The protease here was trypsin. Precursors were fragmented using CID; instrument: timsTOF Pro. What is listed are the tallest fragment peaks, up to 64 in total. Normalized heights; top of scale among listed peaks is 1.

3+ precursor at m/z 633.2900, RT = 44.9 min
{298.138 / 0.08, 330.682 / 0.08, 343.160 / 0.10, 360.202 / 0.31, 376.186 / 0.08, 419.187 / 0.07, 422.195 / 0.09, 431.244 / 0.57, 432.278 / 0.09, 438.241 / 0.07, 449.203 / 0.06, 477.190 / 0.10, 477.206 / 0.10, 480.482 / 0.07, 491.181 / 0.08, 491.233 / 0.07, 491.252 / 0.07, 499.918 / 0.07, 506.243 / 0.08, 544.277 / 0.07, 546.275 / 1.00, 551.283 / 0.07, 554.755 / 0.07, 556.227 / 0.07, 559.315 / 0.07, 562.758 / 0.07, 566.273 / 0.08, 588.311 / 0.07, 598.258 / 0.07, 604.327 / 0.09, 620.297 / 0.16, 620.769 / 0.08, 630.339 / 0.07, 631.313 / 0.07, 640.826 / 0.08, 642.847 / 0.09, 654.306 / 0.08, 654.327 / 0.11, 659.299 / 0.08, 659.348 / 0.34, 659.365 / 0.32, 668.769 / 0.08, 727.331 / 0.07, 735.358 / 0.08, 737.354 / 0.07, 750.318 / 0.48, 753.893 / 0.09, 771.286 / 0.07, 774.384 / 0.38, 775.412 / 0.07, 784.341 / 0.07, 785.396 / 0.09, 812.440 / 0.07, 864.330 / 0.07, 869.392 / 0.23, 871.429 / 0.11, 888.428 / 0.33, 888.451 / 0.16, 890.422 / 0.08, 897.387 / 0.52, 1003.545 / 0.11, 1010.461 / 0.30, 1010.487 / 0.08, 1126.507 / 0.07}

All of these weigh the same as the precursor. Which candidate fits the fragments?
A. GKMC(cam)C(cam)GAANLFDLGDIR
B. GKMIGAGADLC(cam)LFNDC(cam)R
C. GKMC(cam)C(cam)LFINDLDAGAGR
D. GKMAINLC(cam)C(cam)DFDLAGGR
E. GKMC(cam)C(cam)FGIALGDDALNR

Which one? C, GKMC(cam)C(cam)LFINDLDAGAGR. b and y ions matched to peaks: 1 for A, 0 for B, 10 for C, 3 for D and 2 for E.

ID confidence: 90%
Ion assignments:
m/z 546.275: y6+
m/z 431.244: y5+
m/z 897.387: b7+
m/z 750.318: b6+
m/z 774.384: y8+
m/z 659.348: y7+
m/z 888.428: y9+
m/z 360.202: y4+
m/z 1010.461: b8+
m/z 869.392: a7+
m/z 477.190: b4+
m/z 566.273: y11-NH3++
m/z 562.758: b9++
m/z 449.203: b7++